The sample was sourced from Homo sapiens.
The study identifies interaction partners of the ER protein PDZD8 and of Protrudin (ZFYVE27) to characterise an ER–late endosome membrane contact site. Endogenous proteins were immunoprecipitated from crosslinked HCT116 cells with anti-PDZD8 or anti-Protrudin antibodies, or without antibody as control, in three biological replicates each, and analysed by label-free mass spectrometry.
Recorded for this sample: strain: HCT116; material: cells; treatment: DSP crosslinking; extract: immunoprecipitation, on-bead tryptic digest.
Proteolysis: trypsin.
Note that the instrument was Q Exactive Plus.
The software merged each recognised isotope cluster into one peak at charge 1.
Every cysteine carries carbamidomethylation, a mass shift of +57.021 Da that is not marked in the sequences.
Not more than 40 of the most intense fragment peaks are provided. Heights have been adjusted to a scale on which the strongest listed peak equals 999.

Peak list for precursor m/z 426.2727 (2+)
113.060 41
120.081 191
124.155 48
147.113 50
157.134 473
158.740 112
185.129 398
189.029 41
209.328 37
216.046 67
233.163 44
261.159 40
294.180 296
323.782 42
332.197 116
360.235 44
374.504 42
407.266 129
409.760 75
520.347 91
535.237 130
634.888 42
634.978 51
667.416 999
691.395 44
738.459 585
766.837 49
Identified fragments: 120.081 [F immonium] | 147.113 [y1] | 157.134 [a2] | 185.129 [b2] | 233.163 [int. FL-CO] | 261.159 [int. FL] | 294.180 [y2] | 332.197 [b3] | 407.266 [y3] | 520.347 [y4] | 667.416 [y5] | 738.459 [y6]
Best match: LAFLLFK
Assignment confidence: firm
Mods: none; Elemental formula: C45H70N8O8; Calculated monoisotopic mass: 850.5317 Da; Matched intensity: 80%; Species: Homo sapiens